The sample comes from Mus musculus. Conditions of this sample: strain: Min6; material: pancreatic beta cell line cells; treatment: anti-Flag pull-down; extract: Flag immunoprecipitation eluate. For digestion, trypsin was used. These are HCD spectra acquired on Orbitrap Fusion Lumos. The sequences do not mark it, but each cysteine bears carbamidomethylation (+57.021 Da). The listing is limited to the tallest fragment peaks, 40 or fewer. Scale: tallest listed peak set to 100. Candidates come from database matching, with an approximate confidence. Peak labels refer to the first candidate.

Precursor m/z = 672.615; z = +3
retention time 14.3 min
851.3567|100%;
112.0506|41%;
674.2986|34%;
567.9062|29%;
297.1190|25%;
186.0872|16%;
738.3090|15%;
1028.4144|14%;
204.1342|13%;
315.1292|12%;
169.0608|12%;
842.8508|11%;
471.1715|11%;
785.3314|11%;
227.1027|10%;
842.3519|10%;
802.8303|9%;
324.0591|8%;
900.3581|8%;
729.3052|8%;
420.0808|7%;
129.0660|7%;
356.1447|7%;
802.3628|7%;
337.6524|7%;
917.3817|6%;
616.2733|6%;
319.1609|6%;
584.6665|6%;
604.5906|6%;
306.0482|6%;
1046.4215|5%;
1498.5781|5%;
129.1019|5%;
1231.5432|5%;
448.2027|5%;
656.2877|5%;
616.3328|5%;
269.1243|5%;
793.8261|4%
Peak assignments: 204.1342: y2 +GK, 319.1609: y3 +D, 448.2027: y4 +E, 674.2986: y6 +PE, 337.6524: y6 2+, 802.3628: y7 +Q, 917.3817: y8 +D, 1046.4215: y9 +E, 1231.5432: y11 +GK, 616.2733: y11 2+, 738.3090: y13 2+ +ED, 802.8303: y14 2+ +E, 851.3567: y15 2+ +P, 567.9062: y15 3+, 315.1292: b3 +EGQ, 129.1019: y1-H2O, 656.2877: y6-H2O, 785.3314: y7-NH3, 900.3581: y8-NH3, 1028.4144: y9-H2O, 729.3052: y13-H2O 2+, 793.8261: y14-H2O 2+, 842.3519: y15-H2O 2+, 842.8508: y15-NH3 2+, 169.0608: b2-H2O, 297.1190: b3-H2O, 186.0872: internal GQ, 227.1027: internal PE, 356.1447: internal PEE, 471.1715: internal PEED
Possible identities:
- EGQPEEDGKEDQPEEDGK 99%
Formula: C80H122N22O39
Intensity explained: 81%
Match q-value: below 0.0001
Source protein: High mobility group nucleosome-binding domain-containing protein 5 (Hmgn5, Q9JL35)
Position in protein: 309-326
Order not fixed by the main ion series: E1-Q3, E6-D7, G8-K9, P13-E14, G17-K18